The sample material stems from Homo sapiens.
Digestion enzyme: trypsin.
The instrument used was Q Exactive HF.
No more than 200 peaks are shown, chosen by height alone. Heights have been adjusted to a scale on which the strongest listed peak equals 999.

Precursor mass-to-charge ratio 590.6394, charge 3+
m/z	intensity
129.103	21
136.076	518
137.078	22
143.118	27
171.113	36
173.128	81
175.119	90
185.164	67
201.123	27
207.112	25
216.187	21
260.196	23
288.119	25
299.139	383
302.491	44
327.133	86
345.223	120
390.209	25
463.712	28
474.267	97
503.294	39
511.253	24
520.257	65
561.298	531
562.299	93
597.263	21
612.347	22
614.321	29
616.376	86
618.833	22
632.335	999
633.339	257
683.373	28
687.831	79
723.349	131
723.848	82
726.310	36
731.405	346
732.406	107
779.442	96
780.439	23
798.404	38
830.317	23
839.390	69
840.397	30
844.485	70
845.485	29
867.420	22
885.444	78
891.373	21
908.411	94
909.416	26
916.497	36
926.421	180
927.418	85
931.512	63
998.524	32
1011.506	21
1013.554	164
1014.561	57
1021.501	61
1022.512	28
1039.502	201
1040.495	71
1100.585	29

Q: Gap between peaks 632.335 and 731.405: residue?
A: gap=99.070; residue=valine (V); residue mass=99.068

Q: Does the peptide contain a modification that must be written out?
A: No, none.

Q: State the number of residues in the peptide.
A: The peptide is 16 residues long.

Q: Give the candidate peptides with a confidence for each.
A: SKDHEELSLVASEAVR (99%)

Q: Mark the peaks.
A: {"143.118": "int VA-CO", "171.113": "int VA", "173.128": "int LS-CO", "175.119": "y1+", "201.123": "int LS", "288.119": "int ASE", "299.139": "b5++", "345.223": "y3+", "463.712": "b8++", "474.267": "y4+", "511.253": "b9-H2O++", "520.257": "b9++", "561.298": "y5+", "562.299": "y5+ iso1", "597.263": "b5+", "614.321": "y6-H2O+", "632.335": "y6+", "633.339": "y6+ iso1", "726.310": "b6+", "731.405": "y7+", "732.406": "y7+ iso1", "798.404": "b15++", "839.390": "b7+", "840.397": "b7+ iso1", "844.485": "y8+", "845.485": "y8+ iso1", "908.411": "b8-H2O+", "909.416": "b8-H2O+ iso1", "926.421": "b8+", "927.418": "b8+ iso1", "931.512": "y9+", "1011.506": "a9+", "1021.501": "b9-H2O+", "1022.512": "b9-H2O+ iso1", "1039.502": "b9+"}
Likely also present: YYAGGC[Carbamidomethyl]SPHYILNTR (3+, m/z 591.28): b2+ 327.133, y3+ 390.209, y4+ 503.294, y5+ 616.376, y6+ 779.442, y7+ 916.497, y8+ 1013.554, y9+ 1100.585